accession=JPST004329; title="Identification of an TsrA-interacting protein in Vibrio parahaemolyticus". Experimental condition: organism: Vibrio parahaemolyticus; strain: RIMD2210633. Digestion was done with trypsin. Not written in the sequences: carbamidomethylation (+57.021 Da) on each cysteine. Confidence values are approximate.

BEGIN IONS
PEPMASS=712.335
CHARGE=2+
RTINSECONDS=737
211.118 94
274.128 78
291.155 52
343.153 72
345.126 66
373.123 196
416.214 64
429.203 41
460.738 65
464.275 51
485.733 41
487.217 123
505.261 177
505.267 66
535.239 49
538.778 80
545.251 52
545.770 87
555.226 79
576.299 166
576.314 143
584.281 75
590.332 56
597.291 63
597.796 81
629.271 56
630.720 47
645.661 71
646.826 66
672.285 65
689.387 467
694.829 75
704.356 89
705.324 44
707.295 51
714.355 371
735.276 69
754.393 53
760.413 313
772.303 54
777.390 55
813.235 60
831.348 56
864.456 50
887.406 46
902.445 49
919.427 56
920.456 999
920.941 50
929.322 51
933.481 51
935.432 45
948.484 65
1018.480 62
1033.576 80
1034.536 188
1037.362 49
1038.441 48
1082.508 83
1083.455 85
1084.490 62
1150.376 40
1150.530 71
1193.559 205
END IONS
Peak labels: 373.123 b3-H2O+, 460.738 y8++, 505.261 y4+, 576.299 y5+, 597.291 y10++, 597.796 y10++ 13C, 689.387 y6+, 735.276 b6+, 760.413 y7+, 902.445 y8-H2O+, 920.456 y8+, 1193.559 y10+
Match: ETCLCALAQTEK (confident)
PTMs: only the fixed ones; Formula: C57H98N16O22S2; Explained intensity: 43%; Bond coverage: 6 of 11; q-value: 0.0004; Order taken from the database: E1-T2, C3-L4, Q9-K12